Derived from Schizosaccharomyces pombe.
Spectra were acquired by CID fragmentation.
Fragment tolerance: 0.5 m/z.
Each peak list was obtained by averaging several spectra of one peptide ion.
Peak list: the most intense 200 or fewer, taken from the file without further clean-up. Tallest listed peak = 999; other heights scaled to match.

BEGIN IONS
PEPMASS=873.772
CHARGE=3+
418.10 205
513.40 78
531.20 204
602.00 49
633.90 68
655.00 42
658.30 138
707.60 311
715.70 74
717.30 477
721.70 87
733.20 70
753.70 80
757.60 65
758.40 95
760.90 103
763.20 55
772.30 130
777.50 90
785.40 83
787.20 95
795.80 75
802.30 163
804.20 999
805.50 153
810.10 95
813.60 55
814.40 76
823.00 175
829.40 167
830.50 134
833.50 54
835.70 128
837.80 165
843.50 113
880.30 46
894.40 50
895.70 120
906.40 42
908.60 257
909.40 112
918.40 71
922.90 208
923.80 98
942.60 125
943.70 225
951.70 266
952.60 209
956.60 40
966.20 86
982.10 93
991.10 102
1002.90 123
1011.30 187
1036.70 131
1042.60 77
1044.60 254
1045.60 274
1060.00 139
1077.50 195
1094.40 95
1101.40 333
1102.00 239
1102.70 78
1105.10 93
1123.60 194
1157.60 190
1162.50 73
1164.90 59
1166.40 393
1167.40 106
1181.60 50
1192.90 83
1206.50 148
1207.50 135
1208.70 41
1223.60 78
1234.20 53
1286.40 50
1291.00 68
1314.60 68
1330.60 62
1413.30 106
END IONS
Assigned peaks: 418.10 -> y3, 531.20 -> y4, 717.30 -> y5, 804.20 -> y6, 1077.50 -> y8, 1206.50 -> y9, 1314.60 -> b11, 658.30 -> b11^2, 707.60 -> b12^2, 772.30 -> b13^2, 908.60 -> b15^2, 1101.40 -> b18^2, 1166.40 -> b19^2, 1207.50 -> y9 iso1
Leading candidate: IPRPPSLENYFVEC[Carbamidomethyl]ISWIENR
Confidence in the match: 90%
Mods: carbamidomethylation on C14
Elemental formula: C119H179N31O34S
Monoisotopic mass: 2618.2951 Da
Bond coverage: 8 of 20
Source protein: Nucleoporin nup146 (nup146, Q09847)
Organism: Schizosaccharomyces pombe